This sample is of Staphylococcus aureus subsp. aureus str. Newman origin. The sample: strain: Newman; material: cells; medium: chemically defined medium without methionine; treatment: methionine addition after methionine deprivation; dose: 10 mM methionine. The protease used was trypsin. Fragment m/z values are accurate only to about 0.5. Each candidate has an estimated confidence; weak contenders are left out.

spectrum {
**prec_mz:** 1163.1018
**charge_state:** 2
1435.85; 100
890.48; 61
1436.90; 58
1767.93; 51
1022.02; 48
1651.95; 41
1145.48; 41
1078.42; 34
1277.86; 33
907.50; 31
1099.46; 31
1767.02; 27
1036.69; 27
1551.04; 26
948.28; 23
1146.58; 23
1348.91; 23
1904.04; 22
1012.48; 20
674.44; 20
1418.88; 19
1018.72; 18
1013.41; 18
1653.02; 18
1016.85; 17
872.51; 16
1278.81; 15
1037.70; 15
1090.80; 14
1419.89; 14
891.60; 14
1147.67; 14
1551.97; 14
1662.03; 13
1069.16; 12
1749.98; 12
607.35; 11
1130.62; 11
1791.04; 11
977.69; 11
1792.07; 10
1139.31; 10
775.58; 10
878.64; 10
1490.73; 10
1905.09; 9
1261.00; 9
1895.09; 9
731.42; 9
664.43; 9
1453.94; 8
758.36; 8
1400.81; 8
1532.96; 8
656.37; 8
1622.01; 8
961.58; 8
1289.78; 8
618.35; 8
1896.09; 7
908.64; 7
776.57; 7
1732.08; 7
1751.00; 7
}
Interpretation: GIIFKDTDSALQENEELFKK
Match probability: 99%
Formula: C104H165N25O35
Calculated monoisotopic mass: 2324.1900 Da
Matched intensity: 66%
Bond coverage: 13 of 19
Species: Staphylococcus aureus
Order not fixed by the main ion series: G1-I2, I3-F4, L11-Q12, N14-E15, F18-K20
Marked peaks:
1435.85	y12
890.48	b8
1436.90	y12 isotope
1651.95	y14
1078.42	y18++
1277.86	y10
907.50	y7
1767.02	y15
1036.69	y8
1551.04	y13
948.28	y16++
1348.91	y11
1904.04	b17
674.44	b6
1418.88	b13
1018.72	y8-H2O
1653.02	y14 isotope
872.51	b8-H2O
1278.81	y10 isotope
1037.70	y8 isotope
1419.89	b13 isotope
891.60	b8 isotope
1551.97	y13 isotope
1662.03	b15
1749.98	y15-NH3
1791.04	b16
977.69	b9
1792.07	b16 isotope
775.58	b7
1905.09	b17 isotope
1895.09	y16
664.43	y5
1400.81	b13-H2O
656.37	b6-H2O
1289.78	b12
1896.09	y16 isotope
908.64	y7 isotope
1751.00	y15-NH3 isotope